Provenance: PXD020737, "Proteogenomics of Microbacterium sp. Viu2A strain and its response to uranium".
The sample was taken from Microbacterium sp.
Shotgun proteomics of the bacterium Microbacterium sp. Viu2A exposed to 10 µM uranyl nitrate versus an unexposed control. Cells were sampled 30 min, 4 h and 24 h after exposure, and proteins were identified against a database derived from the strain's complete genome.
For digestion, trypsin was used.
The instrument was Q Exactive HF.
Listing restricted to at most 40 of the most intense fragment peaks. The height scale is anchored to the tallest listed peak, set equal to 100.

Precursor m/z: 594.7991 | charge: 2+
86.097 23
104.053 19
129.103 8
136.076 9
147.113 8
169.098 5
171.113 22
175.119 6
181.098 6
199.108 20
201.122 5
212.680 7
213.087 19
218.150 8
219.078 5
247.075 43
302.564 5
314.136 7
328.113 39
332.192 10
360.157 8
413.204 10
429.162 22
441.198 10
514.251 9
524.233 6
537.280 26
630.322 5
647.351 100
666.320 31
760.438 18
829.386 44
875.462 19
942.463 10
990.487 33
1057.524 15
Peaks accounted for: 147.113 (y1 +K), 218.150 (y2 +A), 332.192 (y3 +N), 647.351 (y6 +PAF), 760.438 (y7 +L), 875.462 (y8 +D), 990.487 (y9 +D), 199.108 (b2 +TP), 314.136 (b3 +D), 429.162 (b4 +D), 129.103 (y1-H2O), 201.122 (y2-NH3), 630.322 (y6-NH3), 181.098 (b2-H2O), 524.233 (b5-H2O), 171.113 (a2), 169.098 (internal-PA), 213.087 (internal-PD), 328.113 (internal-PDD), 441.198 (internal-PDDL), 86.097 (Imm-L/I)
Plausible peptides:
1) TPDDLPAFNAK 0.99
Modifications: none; Calculated mass: 1187.5823 Da; Precursor error: +1.2 ppm; Observed mass: 1187.584 Da